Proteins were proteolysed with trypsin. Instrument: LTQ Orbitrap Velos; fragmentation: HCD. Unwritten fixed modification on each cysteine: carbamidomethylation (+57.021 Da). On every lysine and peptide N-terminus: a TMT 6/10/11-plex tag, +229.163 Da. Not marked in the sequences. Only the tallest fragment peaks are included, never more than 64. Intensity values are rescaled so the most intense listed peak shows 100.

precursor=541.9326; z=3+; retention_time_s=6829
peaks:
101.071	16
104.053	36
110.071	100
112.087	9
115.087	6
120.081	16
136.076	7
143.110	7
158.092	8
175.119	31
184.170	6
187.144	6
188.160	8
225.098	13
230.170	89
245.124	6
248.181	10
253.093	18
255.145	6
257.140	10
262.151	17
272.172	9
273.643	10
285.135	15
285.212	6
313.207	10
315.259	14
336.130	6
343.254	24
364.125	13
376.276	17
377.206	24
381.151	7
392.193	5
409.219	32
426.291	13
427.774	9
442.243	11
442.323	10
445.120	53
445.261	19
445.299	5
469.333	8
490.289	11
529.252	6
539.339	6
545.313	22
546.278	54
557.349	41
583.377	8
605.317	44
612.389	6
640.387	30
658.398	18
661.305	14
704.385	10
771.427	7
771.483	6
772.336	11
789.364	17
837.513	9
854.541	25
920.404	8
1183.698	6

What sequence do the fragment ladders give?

For precursor m/z 541.9326 and charge 3+: neutral mass 1622.776 Da.

y ions in order from the C-terminus, measured from water plus a proton (19.018):
y1 175.119: +156.101 = R
y2 262.151: +87.032 = S
y3 409.219: +147.068 = F
y4 546.278: +137.059 = H
y5 661.305: +115.027 = D
y6 789.364: +128.059 = Q
y7 920.404: +131.040 = M
From the end of the y ladder to the whole peptide (MH+): 703.38 = a gap (residues unknown)

b series read N-terminus first; origin at a proton (1.007):
b1 377.206: +376.199 = M(+15.99) with the terminal +229.16
b2 490.289: +113.083 = L/I
b3 605.317: +115.028 = D
b4 704.385: +99.068 = V

Peptide: M(+15.99)LDVMQDHFSR | calculated mass: 1622.775 Da. The ladders do not distinguish L from I.

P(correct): 99%
Marked peaks: 175.119: y1; 262.151: y2; 409.219: y3; 546.278: y4; 273.643: y4^2; 661.305: y5; 789.364: y6; 920.404: y7; 377.206: b1; 490.289: b2; 605.317: b3; 704.385: b4; 158.092: y1-NH3; 245.124: y2-NH3; 392.193: y3-NH3; 529.252: y4-NH3; 772.336: y6-NH3; 426.291: b2-CH4SO; 640.387: b4-CH4SO; 771.427: b5-CH4SO; 225.098: DH-CO internal; 253.093: DH internal; 257.140: HF-CO internal; 285.135: HF internal; 381.151: QDH internal; 101.071: imm Q; 104.053: imm M; 110.071: imm H; 112.087: imm R-NH3; 120.081: imm F; 230.170: cleaved tag